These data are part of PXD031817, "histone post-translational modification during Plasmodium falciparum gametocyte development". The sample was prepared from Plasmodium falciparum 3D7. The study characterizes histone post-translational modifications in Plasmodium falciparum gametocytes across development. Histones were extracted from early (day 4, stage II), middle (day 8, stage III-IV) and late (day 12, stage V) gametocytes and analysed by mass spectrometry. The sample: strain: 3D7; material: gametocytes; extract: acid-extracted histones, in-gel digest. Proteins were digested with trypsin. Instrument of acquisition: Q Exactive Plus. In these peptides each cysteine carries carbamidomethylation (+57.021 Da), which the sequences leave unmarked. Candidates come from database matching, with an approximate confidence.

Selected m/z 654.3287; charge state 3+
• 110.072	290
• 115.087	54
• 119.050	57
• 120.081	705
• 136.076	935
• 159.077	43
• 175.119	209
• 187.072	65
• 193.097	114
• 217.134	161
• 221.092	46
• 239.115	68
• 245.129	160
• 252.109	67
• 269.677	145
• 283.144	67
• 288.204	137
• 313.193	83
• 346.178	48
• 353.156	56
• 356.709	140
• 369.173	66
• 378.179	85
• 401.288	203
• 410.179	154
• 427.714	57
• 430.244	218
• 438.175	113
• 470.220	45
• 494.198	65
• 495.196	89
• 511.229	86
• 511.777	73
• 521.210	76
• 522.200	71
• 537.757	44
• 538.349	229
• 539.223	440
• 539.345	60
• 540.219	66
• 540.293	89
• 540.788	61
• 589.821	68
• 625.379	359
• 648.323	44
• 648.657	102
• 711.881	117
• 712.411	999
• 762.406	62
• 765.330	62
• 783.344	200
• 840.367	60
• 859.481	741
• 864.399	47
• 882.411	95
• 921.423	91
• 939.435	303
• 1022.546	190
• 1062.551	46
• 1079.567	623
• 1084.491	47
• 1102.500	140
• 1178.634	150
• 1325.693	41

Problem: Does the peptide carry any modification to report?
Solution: Negative.

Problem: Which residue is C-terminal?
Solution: R (arginine).

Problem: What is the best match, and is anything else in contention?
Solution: GENHTPFVGYFSSHLLR (prob. 0.99)

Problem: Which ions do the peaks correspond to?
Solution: 712.411: y6; 136.076: imm. Y; 859.481: y7; 120.081: imm. F; 1079.567: y9; 539.223: b5; 625.379: y5; 939.435: b9; 110.072: imm. H; 538.349: y4; 430.244: y7++; 175.119: y1; 401.288: y3; 783.344: b7; 1022.546: y8; 217.134: int(PF-CO); 245.129: int(PF); 410.179: a4; 1178.634: y10; 269.677: y4++; 356.709: y6++; 1102.500: b10; 288.204: y2; 711.881: y12++; 193.097: int(GY-CO); 438.175: b4; 648.657: prec-NH3+++; 882.411: b8; 921.423: b9-H2O; 511.229: a5; 313.193: y5++; 521.210: b5-H2O; 511.777: y8++; 522.200: b5-NH3; 239.115: int(HT); 589.821: y10++; 252.109: int(NH); 187.072: b2; 762.406: y13++; 765.330: b7-H2O; 353.156: int(NHT); 346.178: int(TPF); 864.399: b8-H2O; 1084.491: b10-H2O; 221.092: int(GY); 470.220: b9++; 648.323: prec-H2O+++; 159.077: a2; 1325.693: y11

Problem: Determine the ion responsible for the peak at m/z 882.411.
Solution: The peak at m/z 882.411 belongs to b8, i.e. the first 8 residues (GENHTPFV), charge 1+.